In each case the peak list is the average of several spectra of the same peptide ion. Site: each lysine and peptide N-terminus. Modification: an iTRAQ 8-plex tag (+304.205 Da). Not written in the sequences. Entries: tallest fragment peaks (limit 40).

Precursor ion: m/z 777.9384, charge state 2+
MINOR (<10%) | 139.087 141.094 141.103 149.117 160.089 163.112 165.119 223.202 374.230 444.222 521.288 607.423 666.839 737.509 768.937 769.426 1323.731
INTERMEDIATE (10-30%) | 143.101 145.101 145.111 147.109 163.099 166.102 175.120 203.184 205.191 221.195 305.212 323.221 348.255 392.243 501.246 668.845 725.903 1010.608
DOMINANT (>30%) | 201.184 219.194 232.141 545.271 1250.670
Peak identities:
* 175.120 = y(1)
* 232.141 = y(2)
* 305.212 = tag ion
* 444.222 = y(4)
* 545.271 = y(5)
* 737.509 = b(1)
* 768.937 = precursor-H2O^2
* 769.426 = precursor-NH3^2
* 1010.608 = b(4)
* 1323.731 = b(7)
Likeliest peptide: KTGN(deam)TPDGR - 0.99
Theoretical neutral mass: 1553.8623 Da
Explained intensity: 38%
Residues the ladder does not order: T2-N4, P6-D7

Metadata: Organism: Escherichia coli. Fragmented by HCD.